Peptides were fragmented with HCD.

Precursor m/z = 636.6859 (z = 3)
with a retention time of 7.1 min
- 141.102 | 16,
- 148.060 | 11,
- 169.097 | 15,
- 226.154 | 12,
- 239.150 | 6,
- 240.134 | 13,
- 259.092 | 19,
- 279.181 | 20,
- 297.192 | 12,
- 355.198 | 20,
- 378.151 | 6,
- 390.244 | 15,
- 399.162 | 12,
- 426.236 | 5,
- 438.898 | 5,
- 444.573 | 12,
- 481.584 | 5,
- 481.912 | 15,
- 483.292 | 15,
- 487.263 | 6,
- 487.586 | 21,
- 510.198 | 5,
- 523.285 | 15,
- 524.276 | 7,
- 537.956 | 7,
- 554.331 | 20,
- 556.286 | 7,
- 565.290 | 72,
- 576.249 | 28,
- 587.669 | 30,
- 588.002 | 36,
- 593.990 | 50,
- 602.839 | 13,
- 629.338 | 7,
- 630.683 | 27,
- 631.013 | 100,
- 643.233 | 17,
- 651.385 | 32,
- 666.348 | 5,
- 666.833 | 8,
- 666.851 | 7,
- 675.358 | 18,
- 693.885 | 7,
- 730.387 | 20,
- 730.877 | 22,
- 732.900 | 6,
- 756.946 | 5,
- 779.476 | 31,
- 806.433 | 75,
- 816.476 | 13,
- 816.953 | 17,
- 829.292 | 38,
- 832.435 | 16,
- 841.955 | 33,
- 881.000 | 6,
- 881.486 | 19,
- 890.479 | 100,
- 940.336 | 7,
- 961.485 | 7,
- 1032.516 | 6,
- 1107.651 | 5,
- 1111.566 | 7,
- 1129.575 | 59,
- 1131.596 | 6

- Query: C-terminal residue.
  Glutamate, i.e. E.

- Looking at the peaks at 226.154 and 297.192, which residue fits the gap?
  That is a gap of 71.038, so it matches alanine (A) (residue mass 71.037).

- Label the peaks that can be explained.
  y1 = 148.060 | y3 = 378.151 | y5 = 576.249 | y7 = 832.435 | y8 = 961.485 | y9 = 1032.516 | y10 = 1129.575 | y10(2+) = 565.290 | y11(2+) = 629.338 | y14(2+) = 806.433 | y14(3+) = 537.956 | y15(2+) = 841.955 | y16(2+) = 890.479 | y16(3+) = 593.990 | b2 = 226.154 | b3 = 297.192 | b5 = 523.285 | b6 = 651.385 | b7 = 779.476 | b7(2+) = 390.244 | b15(2+) = 816.476 | b16(2+) = 881.000 | y2-H2O = 259.092 | y10-H2O = 1111.566 | y10-H2O(2+) = 556.286 | b3-H2O = 279.181 | b14-H2O(2+) = 756.946 | precursor-H2O(3+) = 630.683 | precursor-NH3(3+) = 631.013 | int. PA-CO = 141.102 | int. PA = 169.097 | int. PEK = 355.198 | int. APEK = 426.236 | int. PEKK = 483.292 | int. PAEKK = 554.331

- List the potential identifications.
  KPAPEKKPAEKKPTTEE 99%